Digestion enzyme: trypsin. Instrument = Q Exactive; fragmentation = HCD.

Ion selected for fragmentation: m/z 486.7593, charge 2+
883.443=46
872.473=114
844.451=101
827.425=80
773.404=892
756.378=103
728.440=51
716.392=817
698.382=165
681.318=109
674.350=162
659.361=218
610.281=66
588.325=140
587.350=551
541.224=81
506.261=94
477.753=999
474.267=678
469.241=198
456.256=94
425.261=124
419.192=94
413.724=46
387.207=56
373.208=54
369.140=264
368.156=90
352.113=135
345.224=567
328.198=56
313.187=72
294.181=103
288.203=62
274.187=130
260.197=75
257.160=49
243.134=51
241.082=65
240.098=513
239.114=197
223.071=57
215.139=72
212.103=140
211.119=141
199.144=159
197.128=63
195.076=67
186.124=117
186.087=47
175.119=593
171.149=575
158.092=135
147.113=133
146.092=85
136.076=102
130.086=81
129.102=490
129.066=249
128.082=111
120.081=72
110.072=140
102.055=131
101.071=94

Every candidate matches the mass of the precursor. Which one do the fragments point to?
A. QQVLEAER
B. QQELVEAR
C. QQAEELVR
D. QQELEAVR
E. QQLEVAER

QQELEAVR, candidate D. Looking at matched b and y ions, we get 3 for A, 6 for B, 4 for C, 8 for D and 4 for E.

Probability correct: 99%
What each peak is:
mz,ion
101.071,a1
102.055,E immonium
158.092,y1-NH3
175.119,y1
215.139,internal EL-CO
239.114,b2-H2O
240.098,b2-NH3
243.134,internal EL
257.160,y2-NH3
274.187,y2
294.181,y5++
328.198,y3-NH3
345.224,y3
368.156,b3-H2O
369.140,b3-NH3
413.724,y7-H2O++
456.256,y4-H2O
474.267,y4
477.753,precursor-H2O++
587.350,y5
610.281,b5-H2O
681.318,b6-H2O
698.382,y6-H2O
716.392,y6
827.425,y7-NH3
844.451,y7